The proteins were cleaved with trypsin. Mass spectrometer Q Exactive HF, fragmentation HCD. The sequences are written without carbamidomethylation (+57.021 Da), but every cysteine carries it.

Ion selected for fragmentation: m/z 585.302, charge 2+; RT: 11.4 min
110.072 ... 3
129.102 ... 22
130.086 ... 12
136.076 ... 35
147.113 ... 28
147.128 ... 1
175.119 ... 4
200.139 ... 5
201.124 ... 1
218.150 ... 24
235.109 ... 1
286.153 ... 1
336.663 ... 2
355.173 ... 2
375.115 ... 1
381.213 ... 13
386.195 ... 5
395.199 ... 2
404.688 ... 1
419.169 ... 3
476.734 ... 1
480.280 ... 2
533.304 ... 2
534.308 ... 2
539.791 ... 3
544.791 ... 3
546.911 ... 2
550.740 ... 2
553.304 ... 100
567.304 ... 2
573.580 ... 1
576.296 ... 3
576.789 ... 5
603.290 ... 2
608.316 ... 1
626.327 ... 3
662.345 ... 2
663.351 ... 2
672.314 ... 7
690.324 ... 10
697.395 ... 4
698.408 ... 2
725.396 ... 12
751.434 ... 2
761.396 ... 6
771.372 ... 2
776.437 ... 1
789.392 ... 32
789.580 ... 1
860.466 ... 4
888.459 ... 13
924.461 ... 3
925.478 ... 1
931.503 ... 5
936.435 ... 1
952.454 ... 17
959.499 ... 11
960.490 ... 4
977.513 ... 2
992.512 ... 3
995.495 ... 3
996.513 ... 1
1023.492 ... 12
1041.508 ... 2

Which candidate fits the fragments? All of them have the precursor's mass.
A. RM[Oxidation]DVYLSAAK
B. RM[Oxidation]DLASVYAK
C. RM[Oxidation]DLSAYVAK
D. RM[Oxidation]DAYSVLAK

B; RM[Oxidation]DLASVYAK.

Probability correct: 0.99
Assigned peaks:
129.102	y1-18
130.086	y1-17
136.076	Y immonium
147.113	y1
200.139	y2-18
201.124	y2-17
218.150	y2
235.109	int YA
336.663	b6-18^2
355.173	b3-64
381.213	y3
386.195	b7-18^2
395.199	b7^2
419.169	b3
476.734	b8^2
480.280	y4
553.304	precursor-64^2
576.296	precursor-18^2
576.789	precursor-17^2
603.290	b5
626.327	b6-64
672.314	b6-18
690.324	b6
725.396	b7-64
751.434	y7
761.396	a7
789.392	b7
888.459	b8-64
924.461	a8
952.454	b8
959.499	b9-64
995.495	y9-18
1023.492	b9